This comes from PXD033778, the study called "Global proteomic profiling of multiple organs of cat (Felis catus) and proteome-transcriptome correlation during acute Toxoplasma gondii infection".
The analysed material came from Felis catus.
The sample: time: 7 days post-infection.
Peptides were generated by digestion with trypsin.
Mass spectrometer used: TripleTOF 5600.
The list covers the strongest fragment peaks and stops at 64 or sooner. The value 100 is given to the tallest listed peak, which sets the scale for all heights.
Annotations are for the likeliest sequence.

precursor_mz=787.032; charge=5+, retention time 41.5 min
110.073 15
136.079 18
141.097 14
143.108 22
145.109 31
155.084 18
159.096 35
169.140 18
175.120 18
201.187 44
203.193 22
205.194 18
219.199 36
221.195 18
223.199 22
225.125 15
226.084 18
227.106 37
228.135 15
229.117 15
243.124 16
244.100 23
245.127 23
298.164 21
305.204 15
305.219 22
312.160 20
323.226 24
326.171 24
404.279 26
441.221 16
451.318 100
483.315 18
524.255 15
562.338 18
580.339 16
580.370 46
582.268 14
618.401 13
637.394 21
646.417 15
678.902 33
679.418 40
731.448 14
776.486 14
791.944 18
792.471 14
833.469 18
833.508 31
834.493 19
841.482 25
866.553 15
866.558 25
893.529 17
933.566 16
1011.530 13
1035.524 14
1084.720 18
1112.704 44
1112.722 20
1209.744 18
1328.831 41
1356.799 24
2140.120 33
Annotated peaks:
451.318	y1 +K[iTRAQ8plex]
580.370	y2 +E
679.418	y3 +V
776.486	y4 +P
833.508	y5 +G
866.558	b2 +[iTRAQ8plex]-K[iTRAQ8plex]E
483.315	b3^2+ +V
1112.704	b4 +F
1209.744	b5 +P
1356.799	b6 +F
678.902	b6^2+
791.944	b8^2+ +PE
841.482	b9^2+ +V
326.171	internal PEV
Peptide matches: {"[iTRAQ8plex]-K[iTRAQ8plex]EVFPFPEVSQDELNEINQFVGPVEK[iTRAQ8plex]": 0.90}
Modifications: an iTRAQ 8-plex tag on the N-terminus, an iTRAQ 8-plex tag on K1 and an iTRAQ 8-plex tag on K26
Chemical formula: C159[13C]21H280N41[15N]3O53
Theoretical neutral mass: 3930.1183 Da
Cleavages seen: 12 of 25
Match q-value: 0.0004
From protein: Acyl-CoA dehydrogenase family member 9 (ACAD9, A0ABI7WV24)
Location: 51-76
Taxon: Felis catus
Precursor neutral mass: 3930.124 Da
Order not fixed by the main ion series: K1-E2, P7-E8, S10-V21